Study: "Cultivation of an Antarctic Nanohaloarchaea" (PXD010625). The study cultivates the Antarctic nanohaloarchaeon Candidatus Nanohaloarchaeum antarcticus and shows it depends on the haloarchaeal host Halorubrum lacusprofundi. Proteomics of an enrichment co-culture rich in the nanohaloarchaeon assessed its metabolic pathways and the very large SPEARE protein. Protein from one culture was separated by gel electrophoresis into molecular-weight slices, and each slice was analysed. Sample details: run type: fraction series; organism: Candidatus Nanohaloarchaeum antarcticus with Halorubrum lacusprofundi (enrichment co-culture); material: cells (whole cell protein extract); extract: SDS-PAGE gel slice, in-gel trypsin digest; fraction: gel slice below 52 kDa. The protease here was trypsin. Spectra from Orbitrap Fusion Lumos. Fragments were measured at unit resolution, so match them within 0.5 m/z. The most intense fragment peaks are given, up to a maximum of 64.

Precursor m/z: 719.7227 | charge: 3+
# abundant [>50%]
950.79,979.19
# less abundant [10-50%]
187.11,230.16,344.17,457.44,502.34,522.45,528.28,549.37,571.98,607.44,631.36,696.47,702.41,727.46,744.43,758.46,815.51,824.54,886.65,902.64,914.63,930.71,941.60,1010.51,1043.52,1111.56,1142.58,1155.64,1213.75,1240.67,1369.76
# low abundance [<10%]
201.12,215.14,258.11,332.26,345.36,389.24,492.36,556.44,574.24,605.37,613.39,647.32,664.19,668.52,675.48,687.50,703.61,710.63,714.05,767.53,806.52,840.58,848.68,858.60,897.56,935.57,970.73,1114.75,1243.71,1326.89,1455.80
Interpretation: AEPSVIRDVFEVAIELGQK[Carbamidomethyl]
How sure: low, 50%
Close rivals: AEPSVIRDVFEVAIE[Carbamidomethyl]LGQK, very low, 10%; anything else, low, 40%
Same sequence; the site is what is uncertain.
Neutral mass: 2156.146 Da
Labelled peaks (best match):
y2 +QK[Carbamidomethyl]: 332.26
y3 +G: 389.24
y4 +L: 502.34
y5 +E: 631.36
y6 +I: 744.43
y7 +A: 815.51
y8 +V: 914.63
y9++ +E: 522.45
y16++: 930.71
y17++ +P: 979.19
y18+++ +E: 696.47
b2 +AE: 201.12
b10: 1114.75
b11 +E: 1243.71
y1-NH3: 187.11
y6-NH3: 727.46
y8-NH3: 897.56
y5-H2O or b11-H2O++: 613.39
y9 or y18++: 1043.52
precursor-H2O+++: 714.05